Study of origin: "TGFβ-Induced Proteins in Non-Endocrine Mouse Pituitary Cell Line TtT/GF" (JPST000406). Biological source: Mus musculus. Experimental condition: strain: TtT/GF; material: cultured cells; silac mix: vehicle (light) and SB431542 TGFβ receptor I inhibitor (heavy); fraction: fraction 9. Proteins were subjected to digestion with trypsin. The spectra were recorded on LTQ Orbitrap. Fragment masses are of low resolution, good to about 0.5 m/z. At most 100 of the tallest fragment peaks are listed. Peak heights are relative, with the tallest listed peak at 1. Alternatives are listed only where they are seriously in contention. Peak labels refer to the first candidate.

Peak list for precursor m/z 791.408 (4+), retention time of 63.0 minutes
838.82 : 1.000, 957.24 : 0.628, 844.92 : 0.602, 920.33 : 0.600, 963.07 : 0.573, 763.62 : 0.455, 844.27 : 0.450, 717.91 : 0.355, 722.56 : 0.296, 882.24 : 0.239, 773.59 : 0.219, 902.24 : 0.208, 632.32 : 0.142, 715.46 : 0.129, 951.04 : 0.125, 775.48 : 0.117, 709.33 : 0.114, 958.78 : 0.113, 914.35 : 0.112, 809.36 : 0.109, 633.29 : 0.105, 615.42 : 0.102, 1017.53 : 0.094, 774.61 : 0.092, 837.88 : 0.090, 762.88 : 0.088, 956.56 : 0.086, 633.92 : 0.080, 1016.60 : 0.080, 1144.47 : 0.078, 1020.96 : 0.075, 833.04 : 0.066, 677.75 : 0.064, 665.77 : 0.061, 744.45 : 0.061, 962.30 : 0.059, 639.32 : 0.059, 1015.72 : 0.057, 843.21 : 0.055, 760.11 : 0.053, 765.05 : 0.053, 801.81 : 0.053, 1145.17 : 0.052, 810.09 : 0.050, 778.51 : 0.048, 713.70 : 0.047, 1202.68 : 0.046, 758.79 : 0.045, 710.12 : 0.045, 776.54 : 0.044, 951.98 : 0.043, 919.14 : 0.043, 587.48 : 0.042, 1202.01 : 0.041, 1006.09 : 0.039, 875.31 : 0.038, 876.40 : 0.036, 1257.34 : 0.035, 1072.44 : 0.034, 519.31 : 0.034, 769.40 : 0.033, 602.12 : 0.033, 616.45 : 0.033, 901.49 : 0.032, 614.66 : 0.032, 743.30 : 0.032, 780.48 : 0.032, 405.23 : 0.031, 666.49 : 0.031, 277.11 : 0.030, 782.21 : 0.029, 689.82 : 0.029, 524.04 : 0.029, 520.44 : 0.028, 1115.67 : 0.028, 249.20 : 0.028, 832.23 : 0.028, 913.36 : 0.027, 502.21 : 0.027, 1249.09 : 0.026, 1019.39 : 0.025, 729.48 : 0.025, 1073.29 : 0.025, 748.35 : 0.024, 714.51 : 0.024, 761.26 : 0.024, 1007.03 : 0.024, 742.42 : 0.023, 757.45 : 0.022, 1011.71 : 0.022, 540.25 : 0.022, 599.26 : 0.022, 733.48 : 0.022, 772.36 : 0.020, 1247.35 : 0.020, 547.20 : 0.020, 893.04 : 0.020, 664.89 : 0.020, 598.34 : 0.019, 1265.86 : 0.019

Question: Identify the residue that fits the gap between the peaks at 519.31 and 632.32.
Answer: A residue mass of 113.08, that of leucine or isoleucine (L/I), matches the observed gap of 113.01.

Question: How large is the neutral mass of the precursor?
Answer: It comes to 3161.603 Da, via (m/z − 1.00728) × 4.

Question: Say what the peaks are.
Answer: 775.48 y8, 844.92 y17 2+, 902.24 y18 2+ +N, 958.78 y19 2+ +L, 715.46 y21 3+ +LD, 763.62 y23 3+ +GS, 920.33 y27 3+, 963.07 y28 3+ +Q, 1017.53 y29 3+ +Y, 519.31 b4, 632.32 b5 +I, 875.31 b7 +QD, 1019.39 b9 +GS, 742.42 b6-H2O, 249.20 a2, 615.42 b5-NH3 or b11-H2O 2+, 709.33 y14 2+ or y21-H2O 3+, 773.59 b14 2+ or y15 2+, 809.36 y16 2+ or b15 2+, 882.24 y26 3+ or b25 3+, 776.54 y8 isotope

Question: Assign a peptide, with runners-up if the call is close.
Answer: IYQNIQDGSLDLNAAESGVQHK(+6)PSAPQGGR(+6) (99%)

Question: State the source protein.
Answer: Ras-related protein Rab-14 (Rab14, Q91V41), residues 172 to 201.

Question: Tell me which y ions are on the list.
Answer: y8, y17, y18, y19, y21, y23, y27, y28 and y29.

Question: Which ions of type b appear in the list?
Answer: b4, b5, b7 and b9.